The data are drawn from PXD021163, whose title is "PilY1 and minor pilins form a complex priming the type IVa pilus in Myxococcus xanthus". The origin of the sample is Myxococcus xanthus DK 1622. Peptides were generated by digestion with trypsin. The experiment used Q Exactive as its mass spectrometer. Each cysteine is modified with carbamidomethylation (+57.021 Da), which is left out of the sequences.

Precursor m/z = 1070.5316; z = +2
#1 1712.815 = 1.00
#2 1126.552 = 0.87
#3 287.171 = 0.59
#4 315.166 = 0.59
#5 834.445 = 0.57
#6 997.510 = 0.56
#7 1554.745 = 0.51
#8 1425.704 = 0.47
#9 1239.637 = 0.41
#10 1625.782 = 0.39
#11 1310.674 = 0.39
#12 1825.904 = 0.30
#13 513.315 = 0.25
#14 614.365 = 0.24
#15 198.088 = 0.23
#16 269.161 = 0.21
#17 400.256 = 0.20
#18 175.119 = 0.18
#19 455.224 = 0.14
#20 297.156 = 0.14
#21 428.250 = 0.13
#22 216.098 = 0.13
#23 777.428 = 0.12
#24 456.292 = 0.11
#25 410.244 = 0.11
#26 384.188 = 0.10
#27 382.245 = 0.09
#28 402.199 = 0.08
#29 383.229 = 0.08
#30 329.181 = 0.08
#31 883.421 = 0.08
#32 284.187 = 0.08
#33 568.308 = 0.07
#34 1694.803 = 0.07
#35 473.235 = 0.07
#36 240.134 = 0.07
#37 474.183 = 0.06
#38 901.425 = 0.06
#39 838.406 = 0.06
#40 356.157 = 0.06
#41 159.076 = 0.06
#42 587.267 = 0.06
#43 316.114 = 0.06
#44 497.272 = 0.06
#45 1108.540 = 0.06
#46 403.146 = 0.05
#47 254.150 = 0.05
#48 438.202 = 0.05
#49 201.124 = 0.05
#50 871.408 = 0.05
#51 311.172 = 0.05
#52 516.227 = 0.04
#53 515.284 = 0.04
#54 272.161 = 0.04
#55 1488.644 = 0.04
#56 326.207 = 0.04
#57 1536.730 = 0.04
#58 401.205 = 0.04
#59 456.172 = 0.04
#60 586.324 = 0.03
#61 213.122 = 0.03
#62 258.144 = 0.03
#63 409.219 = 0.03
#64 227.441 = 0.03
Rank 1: GTGVISAEDAIEYGYTGPALR
P(correct): 0.99
Mods: none | Molecular formula: C94H146N24O33 | Error: +0.1 ppm | Bond coverage: 17 of 20 | Source protein: NADH-quinone oxidoreductase subunit D (nuoD, Q1D8S7) | Protein positions: 226-246 | Precursor neutral mass: 2139.049 Da | Residues the ladder does not order: G1-T2, P18-L20
Assigned peaks: 1712.82 y16, 1126.55 y10, 287.17 a4, 315.17 b4, 834.45 y8, 997.51 y9, 1554.75 y14, 1425.70 y13, 1239.64 y11, 1625.78 y15, 1310.67 y12, 1825.90 y17, 513.32 y5, 614.37 y6, 198.09 b3-H2O, 400.26 a5, 175.12 y1, 297.16 b4-H2O, 428.25 b5, 216.10 b3, 777.43 y7, 456.29 y4, 410.24 b5-H2O, 883.42 b10-H2O, 568.31 b7-H2O, 1694.80 y16-H2O, 240.13 TGV-H2O internal, 901.43 b10, 159.08 b2, 316.11 AED internal, 497.27 b6-H2O, 1108.54 y10-H2O, 403.15 SAED internal, 254.15 ISA-H2O internal, 201.12 IS internal, 515.28 b6, 272.16 ISA internal, 1536.73 y14-H2O, 401.21 ISAE internal, 586.32 b7, 258.14 TGV internal